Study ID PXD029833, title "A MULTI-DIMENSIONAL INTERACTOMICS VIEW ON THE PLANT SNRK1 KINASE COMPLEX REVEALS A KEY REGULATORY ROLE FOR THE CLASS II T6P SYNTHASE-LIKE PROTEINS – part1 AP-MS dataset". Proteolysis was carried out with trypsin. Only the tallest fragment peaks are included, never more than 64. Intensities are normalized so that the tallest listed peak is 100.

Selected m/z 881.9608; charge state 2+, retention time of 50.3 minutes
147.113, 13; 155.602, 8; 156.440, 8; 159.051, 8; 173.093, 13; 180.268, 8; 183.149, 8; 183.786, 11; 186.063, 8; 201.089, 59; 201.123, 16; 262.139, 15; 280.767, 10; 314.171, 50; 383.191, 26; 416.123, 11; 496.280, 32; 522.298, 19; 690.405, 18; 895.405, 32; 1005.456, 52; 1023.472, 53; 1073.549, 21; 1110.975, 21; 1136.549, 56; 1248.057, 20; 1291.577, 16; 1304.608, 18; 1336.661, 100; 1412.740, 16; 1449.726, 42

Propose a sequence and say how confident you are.
EALLSLLQEDEFIDK (99%)

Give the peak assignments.
y1 at 147.11, a2 at 173.09, b2 at 201.09, internal LS at 201.12, y2 at 262.14, b3 at 314.17, b5-H2O at 496.28, y4 at 522.30, y7 at 895.41, y8-H2O at 1005.46, y8 at 1023.47, y9 at 1136.55, y11 at 1336.66, y12 at 1449.73

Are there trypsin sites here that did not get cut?
Count: 0.